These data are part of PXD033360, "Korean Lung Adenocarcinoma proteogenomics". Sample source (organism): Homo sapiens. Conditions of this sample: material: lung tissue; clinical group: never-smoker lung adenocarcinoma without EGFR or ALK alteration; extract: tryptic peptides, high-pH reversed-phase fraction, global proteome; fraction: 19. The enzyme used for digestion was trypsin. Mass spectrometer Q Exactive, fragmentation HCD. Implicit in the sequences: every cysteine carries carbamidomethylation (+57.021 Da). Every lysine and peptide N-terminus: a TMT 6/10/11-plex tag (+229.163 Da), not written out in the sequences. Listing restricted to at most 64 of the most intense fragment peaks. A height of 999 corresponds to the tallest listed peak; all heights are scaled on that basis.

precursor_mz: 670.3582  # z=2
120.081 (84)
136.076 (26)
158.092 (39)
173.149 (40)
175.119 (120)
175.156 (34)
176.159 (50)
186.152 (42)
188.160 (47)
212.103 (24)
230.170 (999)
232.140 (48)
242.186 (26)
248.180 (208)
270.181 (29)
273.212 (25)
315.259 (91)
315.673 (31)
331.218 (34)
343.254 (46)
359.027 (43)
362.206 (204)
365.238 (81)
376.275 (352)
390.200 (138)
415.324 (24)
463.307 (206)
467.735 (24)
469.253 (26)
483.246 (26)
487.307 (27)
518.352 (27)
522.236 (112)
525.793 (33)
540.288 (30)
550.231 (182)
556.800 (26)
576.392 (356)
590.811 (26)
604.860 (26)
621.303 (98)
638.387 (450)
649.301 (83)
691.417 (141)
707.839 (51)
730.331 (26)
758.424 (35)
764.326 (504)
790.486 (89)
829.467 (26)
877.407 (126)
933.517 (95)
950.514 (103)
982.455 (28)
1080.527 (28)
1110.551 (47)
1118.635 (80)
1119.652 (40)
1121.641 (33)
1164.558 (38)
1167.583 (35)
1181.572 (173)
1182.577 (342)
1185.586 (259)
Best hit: CCVDLSK
Estimated probability: 0.99
PTMs: only the fixed ones; Monoisotopic mass: 1338.7041 Da; Backbone bonds with an ion: 6 of 6; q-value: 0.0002; From protein: Cell division cycle protein 27 homolog (CDC27, P30260); Species: Homo sapiens; Measured neutral mass: 1338.702 Da; Order not shown by the fragments: none
Interpreted peaks: 230.170 (whole tag), 362.206 (a1), 376.275 (y1), 390.200 (b1), 463.307 (y2), 522.236 (a2), 550.231 (b2), 576.392 (y3), 621.303 (a3), 649.301 (b3), 691.417 (y4), 764.326 (b4), 790.486 (y5), 877.407 (b5), 950.514 (y6)